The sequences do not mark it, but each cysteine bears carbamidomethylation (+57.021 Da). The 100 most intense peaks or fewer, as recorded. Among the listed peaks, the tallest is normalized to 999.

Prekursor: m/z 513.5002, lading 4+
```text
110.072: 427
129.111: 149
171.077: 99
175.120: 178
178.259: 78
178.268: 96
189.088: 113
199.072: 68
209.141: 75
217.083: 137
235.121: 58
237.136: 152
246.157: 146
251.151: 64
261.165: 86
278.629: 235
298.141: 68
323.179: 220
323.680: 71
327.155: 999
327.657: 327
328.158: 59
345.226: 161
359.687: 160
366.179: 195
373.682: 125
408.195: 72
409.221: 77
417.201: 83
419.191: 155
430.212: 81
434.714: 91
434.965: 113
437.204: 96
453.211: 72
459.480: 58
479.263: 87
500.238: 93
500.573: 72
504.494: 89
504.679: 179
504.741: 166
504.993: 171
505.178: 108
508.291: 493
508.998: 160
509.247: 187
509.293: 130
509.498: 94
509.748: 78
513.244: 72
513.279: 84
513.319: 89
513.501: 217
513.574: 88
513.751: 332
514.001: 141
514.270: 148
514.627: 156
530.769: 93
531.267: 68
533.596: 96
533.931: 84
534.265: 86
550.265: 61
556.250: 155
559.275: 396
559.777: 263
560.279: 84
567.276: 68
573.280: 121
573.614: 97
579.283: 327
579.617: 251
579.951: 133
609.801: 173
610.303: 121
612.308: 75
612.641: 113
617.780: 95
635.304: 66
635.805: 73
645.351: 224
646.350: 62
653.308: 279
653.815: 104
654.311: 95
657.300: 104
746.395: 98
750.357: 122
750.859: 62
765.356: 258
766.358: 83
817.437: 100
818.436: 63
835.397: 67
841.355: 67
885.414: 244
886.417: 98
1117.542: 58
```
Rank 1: N[+0.9840]TVHVGHSTGGGEATHYVAR - 0.98
Molecular formula: C86H131N29O30 | Calculated monoisotopic mass: 2049.9617 Da | Mass error: +4.9 ppm | Intensity explained: 54% | Bond coverage: 15 of 19 | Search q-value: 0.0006 | Measured neutral mass: 2049.972 Da | Residues the ladder does not order: N1-T2, G6-H7, G11-E13
What each peak is: 175.120 y1, 246.157 y2, 345.226 y3, 508.291 y4, 645.351 y5, 323.179 y5(2+), 746.395 y6, 817.437 y7, 409.221 y7(2+), 530.769 y10(2+), 1117.542 y11, 559.275 y11(2+), 609.801 y12(2+), 750.357 y15(2+), 533.596 y16(3+), 579.283 y17(3+), 434.714 y17(4+), 612.308 y18(3+), 459.480 y18(4+), 217.083 b2, 453.211 b4, 373.682 b7(2+), 417.201 b8(2+), 617.780 b13(2+), 550.265 y11-H2O(2+), 199.072 b2-H2O, 298.141 b3-H2O, 408.195 b8-H2O(2+), 189.088 a2, 508.998 precursor-H2O(4+), 509.247 precursor-NH3(4+), 513.501 precursor(4+), 209.141 int VH-CO, 237.136 int VH, 110.072 immonium H, 323.680 y5(2+) isotope, 434.965 y17(4+) isotope, 509.293 y4 isotope, 509.498 precursor-NH3(4+) isotope, 509.748 precursor-NH3(4+) 2nd isotope, 513.751 precursor(4+) isotope, 514.001 precursor(4+) 2nd isotope, 531.267 y10(2+) isotope, 533.931 y16(3+) isotope, 534.265 y16(3+) 2nd isotope, 559.777 y11(2+) isotope, 560.279 y11(2+) 2nd isotope, 579.617 y17(3+) isotope, 579.951 y17(3+) 2nd isotope, 610.303 y12(2+) isotope, 612.641 y18(3+) isotope, 646.350 y5 isotope, 750.859 y15(2+) isotope, 818.436 y7 isotope

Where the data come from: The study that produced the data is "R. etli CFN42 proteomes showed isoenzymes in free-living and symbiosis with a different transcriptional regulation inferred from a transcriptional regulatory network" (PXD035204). Sampled organism(s): Rhizobium etli CFN 42. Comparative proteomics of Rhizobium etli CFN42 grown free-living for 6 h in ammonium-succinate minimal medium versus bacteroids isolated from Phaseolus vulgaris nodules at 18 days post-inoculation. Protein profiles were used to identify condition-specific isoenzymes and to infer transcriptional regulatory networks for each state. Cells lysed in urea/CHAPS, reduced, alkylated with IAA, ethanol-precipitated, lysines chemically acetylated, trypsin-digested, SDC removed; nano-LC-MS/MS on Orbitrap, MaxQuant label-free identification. Recorded for this sample: strain: CFN42; material: bacteroids from root nodules; setting: symbiosis with Phaseolus vulgaris; time: 18 days post-inoculation. Proteins were proteolysed with trypsin. Tandem mass spectra were obtained on LTQ by means of HCD fragmentation.